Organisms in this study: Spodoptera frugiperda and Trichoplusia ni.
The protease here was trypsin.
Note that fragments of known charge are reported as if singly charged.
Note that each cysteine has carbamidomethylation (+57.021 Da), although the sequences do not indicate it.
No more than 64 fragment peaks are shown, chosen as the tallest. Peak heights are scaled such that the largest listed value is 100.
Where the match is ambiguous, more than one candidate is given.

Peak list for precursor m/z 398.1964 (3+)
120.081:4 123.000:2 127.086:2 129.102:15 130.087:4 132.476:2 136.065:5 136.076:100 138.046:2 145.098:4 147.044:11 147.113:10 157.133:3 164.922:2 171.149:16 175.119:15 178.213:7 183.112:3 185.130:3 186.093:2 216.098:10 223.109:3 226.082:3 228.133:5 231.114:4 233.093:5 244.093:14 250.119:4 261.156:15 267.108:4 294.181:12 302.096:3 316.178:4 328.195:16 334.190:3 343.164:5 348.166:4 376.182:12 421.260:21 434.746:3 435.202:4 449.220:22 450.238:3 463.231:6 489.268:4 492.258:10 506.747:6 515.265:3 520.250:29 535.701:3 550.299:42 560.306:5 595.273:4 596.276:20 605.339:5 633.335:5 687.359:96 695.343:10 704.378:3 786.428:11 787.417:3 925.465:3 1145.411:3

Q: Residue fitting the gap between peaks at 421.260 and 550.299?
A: The spacing of 129.039 matches glutamate (E), whose residue mass is 129.043.

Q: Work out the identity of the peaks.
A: 120.081: imm F; 136.076: imm Y; 175.119: y1; 216.098: internal NE-CO; 226.082: internal NE-H2O; 244.093: internal NE; 250.119: a2; 267.108: internal HE; 343.164: internal NEV; 421.260: y3; 506.747: y8-NH3 2+; 515.265: y8 2+; 550.299: y4; 687.359: y5; 786.428: y6

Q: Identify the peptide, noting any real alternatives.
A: YNEVHEFVR
Est. probability: 0.99

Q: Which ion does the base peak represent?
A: m/z 136.076 is imm Y: the immonium ion of tyrosine.

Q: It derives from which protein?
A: UBX domain-containing protein 6 isoform X1 (LOC113499144, A0A7E5W434, Trichoplusia ni), residues 366 to 374.

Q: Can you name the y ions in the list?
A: y1, y3, y4, y5, y6 and y8.